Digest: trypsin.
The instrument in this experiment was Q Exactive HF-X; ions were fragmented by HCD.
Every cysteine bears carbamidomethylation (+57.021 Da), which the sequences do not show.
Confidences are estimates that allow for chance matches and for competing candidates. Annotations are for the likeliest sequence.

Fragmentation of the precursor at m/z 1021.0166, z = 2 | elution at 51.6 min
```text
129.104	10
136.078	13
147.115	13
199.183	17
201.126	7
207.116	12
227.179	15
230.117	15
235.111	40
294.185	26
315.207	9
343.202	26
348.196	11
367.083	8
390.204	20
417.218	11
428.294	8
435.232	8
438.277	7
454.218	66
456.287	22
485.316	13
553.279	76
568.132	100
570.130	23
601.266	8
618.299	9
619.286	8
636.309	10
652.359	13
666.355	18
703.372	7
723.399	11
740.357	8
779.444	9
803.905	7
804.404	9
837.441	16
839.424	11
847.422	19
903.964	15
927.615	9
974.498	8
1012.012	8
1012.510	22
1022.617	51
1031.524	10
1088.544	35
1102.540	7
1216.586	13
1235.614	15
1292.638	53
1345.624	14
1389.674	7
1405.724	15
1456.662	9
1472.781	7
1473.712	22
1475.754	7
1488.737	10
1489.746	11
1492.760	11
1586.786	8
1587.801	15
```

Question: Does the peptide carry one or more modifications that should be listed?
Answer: No, none.

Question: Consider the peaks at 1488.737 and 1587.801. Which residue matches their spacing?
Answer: The step is 99.064; valine (V) has residue mass 99.068 and matches it.

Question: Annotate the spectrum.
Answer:
* 454.218 = y3
* 1292.638 = y12
* 235.111 = b2
* 1088.544 = y10
* 294.185 = y2
* 1012.510 = prec-NH3++
* 847.422 = y16++
* 837.441 = y7
* 903.964 = y17++
* 1235.614 = y11
* 1587.801 = b16
* 1405.724 = y13
* 136.078 = Y immonium
* 147.115 = y1
* 652.359 = y5
* 207.116 = a2
* 348.196 = b3
* 1489.746 = b15 isotope
* 417.218 = b4-H2O
* 1492.760 = y14
* 723.399 = y6
* 1031.524 = y9
* 1488.737 = b15
* 129.104 = y1-H2O
* 636.309 = b6
* 804.404 = y15++ isotope
* 619.286 = b6-NH3
* 974.498 = y8
* 1012.012 = prec-H2O++
* 435.232 = b4
* 201.126 = int(LS)
* 703.372 = y13++
* 1389.674 = b14
* 803.905 = y15++

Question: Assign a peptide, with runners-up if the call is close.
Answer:
1) YALSNSLGFGGHNAVVCFK	firm

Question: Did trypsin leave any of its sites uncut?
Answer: None were missed.

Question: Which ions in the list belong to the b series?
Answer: b2, b3, b4, b6, b14, b15 and b16.

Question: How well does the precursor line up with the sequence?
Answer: The theoretical value, m/z 1021.0016, yields a relative error of +14.7 ppm.